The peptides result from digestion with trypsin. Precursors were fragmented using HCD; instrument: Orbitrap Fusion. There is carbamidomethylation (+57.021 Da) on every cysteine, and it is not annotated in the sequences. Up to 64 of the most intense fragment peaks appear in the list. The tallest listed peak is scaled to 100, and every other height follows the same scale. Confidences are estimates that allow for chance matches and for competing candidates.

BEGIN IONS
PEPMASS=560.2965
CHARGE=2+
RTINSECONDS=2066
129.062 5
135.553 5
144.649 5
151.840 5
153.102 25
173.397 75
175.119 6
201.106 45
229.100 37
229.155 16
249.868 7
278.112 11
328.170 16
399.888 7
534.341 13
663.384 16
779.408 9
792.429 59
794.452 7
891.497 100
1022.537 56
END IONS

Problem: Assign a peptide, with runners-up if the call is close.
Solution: PMVEEFLVR
Posterior probability: 0.99

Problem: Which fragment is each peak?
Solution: 175.12: y1, 201.11: a2, 229.10: b2, 328.17: b3, 534.34: y4, 663.38: y5, 792.43: y6, 891.50: y7, 1022.54: y8

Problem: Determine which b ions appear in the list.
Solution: b2 and b3.

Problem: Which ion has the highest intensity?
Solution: mz=891.497; ion=y7; description=the last 7 residues (VEEFLVR), charge 1+

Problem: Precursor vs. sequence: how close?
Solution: Since the calculated m/z is 560.2970, the error works out to -0.9 ppm.

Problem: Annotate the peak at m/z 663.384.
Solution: What appears at m/z 663.384 is y5, namely the last 5 residues (EFLVR), charge 1+.